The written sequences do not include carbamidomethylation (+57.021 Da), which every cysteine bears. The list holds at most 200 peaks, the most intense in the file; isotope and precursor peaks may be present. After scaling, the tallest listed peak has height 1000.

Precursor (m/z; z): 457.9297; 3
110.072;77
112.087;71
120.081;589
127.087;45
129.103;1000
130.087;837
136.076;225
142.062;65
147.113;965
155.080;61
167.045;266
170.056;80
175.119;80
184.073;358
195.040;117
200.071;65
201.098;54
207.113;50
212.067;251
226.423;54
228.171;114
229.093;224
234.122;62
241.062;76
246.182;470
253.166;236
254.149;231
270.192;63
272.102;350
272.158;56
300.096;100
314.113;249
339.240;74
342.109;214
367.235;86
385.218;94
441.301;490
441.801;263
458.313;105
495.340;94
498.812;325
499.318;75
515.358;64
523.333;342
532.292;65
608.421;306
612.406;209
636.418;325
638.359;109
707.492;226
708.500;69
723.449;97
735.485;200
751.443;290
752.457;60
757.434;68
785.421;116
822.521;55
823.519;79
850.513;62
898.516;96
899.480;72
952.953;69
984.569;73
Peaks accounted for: 147.11 y1 +K, 246.18 y2 +V, 515.36 y5 +GVI, 612.41 y6 +P, 441.30 y8++ +LR, 498.81 y9++ +D, 229.09 b2 +NN, 129.10 y1-H2O, 130.09 y1-NH3, 228.17 y2-H2O, 212.07 b2-NH3, 201.10 a2, 254.15 int. PGV, 367.24 int. PGVI, 385.22 int. DLR, 532.29 int. FDLR, 112.09 Imm-R-NH3, 120.08 Imm-F, 441.80 y8++ M+1, 499.32 y9++ M+1
Candidates:
1) NNFDLRPGVIVK [high, 99%]
Chemical formula: C62H102N18O17
Error: +0.2 ppm
Share of listed intensity explained: 52%
Cleavages seen: 7 of 11
Organism: Neurospora crassa

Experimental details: The sample material stems from Neurospora crassa. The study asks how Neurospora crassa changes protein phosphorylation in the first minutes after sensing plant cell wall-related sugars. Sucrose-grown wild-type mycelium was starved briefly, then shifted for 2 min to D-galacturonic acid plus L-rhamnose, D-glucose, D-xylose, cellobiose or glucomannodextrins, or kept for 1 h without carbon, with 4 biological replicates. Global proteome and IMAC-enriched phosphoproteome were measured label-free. Sample details: strain: FGSC 2489; genotype: wild type; medium: Vogel's salts, pre-grown on 2% sucrose; treatment: D-galacturonic acid + L-rhamnose; dose: 1 mM each; time: 2 minute. Protease for the digest: trypsin. The experiment used Q Exactive as its mass spectrometer.